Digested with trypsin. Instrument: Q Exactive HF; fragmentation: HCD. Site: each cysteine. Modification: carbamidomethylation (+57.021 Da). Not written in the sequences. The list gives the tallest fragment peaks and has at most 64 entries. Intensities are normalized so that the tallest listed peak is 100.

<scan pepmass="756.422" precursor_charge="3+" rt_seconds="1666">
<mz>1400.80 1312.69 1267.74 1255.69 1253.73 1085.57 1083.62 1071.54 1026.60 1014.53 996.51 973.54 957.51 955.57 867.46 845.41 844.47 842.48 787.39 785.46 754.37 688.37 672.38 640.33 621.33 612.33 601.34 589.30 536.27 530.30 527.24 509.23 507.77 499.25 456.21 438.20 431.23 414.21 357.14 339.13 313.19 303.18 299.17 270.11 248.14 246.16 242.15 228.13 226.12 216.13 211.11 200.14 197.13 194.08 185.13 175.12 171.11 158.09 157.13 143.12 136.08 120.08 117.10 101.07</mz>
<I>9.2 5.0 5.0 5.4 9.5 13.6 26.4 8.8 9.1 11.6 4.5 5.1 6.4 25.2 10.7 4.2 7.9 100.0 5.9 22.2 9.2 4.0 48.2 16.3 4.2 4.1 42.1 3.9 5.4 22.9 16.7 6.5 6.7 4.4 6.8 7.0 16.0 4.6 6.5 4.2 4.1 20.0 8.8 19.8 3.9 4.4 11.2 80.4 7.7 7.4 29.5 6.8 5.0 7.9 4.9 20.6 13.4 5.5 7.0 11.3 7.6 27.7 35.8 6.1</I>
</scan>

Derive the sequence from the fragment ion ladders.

Precursor neutral mass is 2266.244 Da (m/z 756.422, charge state 3+).

y series, C-terminal end first, starting from the mass of water plus a proton (19.018):
y1 175.12: +156.10 = R
y2 246.16: +71.04 = A
y3 303.18: +57.02 = G
y4 431.23: +128.05 = Q
y5 530.30: +99.07 = V
y6 601.34: +71.04 = A
y7 672.38: +71.04 = A
y8 785.46: +113.08 = L/I
y9 842.48: +57.02 = G
y10 955.57: +113.09 = L/I
y11 1026.60: +71.03 = A
y12 1083.62: +57.02 = G
y14 1253.73: +170.11 = perhaps A + V, or G + L/I (order unknown)
y15 1400.80: +147.07 = F
Beyond the last y ion, up to the whole peptide (MH+): 866.45 = residues left unassigned

Reading the b ions from the N-terminus, with a proton (1.007) as the start:
b2 228.13: +227.12 = perhaps A + R, or L/I + N, or Q + V (order unknown)
b? 754.37: +526.24 = residues left unassigned
b? 867.46: +113.09 = L/I
b? 1014.53: +147.07 = F
b? 1071.54: +57.01 = G
b? 1312.69: +241.15 = perhaps L/I + Q (order unknown)

From b 1071.54, y 1083.62 and the neutral mass: 113.10 = L/I

Together the steps give [gap 227.12][gap 526.24]LFGLGALGLAAVQGAR, with each open stretch written as its mass. Read L as L or I.

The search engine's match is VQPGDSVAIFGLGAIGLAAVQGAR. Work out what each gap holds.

The gap of 227.12 is VQ, calculated 227.127.
The gap of 526.24 is PGDSVA, calculated 526.239.
The whole peptide comes to 2266.243 Da, against 2266.244 measured.

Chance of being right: 0.99
Peak labels:
175.12: y1
246.16: y2
303.18: y3
431.23: y4
530.30: y5
601.34: y6
672.38: y7
785.46: y8
842.48: y9
955.57: y10
1026.60: y11
1083.62: y12
1253.73: y14
1400.80: y15
228.13: b2
754.37: b8
867.46: b9
1014.53: b10
1071.54: b11
1312.69: b14
158.09: y1-NH3
414.21: y4-NH3
211.11: b2-NH3
996.51: b10-H2O
200.14: a2
143.12: int VA-CO
157.13: int AI-CO
171.11: int VA
185.13: int AI
226.12: int QP
242.15: int LGA
270.11: int PGD
299.17: int AVQ
313.19: int GLAA
357.14: int PGDS
456.21: int PGDSV
527.24: int PGDSVA
101.07: imm(Q)
120.08: imm(F)